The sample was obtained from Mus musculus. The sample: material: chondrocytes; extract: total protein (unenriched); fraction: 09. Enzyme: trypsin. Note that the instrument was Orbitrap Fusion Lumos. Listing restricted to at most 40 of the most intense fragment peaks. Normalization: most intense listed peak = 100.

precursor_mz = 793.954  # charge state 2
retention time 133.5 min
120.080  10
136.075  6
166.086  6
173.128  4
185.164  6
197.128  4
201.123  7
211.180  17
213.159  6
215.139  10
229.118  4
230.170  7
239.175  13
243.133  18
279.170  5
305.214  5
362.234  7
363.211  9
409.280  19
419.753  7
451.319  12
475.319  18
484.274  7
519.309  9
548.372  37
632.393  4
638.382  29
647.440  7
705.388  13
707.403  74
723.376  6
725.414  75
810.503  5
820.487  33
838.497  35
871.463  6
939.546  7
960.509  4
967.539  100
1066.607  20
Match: [+304.2071]-GLYSIEVLELF, probability 99%
Mods: a TMTpro tag on the N-terminus | Share of listed intensity explained: 73% | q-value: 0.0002 | Precursor neutral mass: 1585.893 Da | Order taken from the database: L8-E9
Fragment matches: y1 +F = 166.09; y2 +L = 279.17; b1 +[+304.2071]-G = 362.23; b2 +L = 475.32; b3 +Y = 638.38; b4 +S = 725.41; b5 +I = 838.50; b6 +E = 967.54; b7 +V = 1066.61; b4-H2O = 707.40; b5-H2O = 820.49; a5 = 810.50; a6 = 939.55; int SI-CO = 173.13; int VL-CO = 185.16; int SI = 201.12; int VL = 213.16; int IE-CO = 215.14; int EV = 229.12; int IE = 243.13; F immonium = 120.08; Y immonium = 136.08; intact tag = 305.21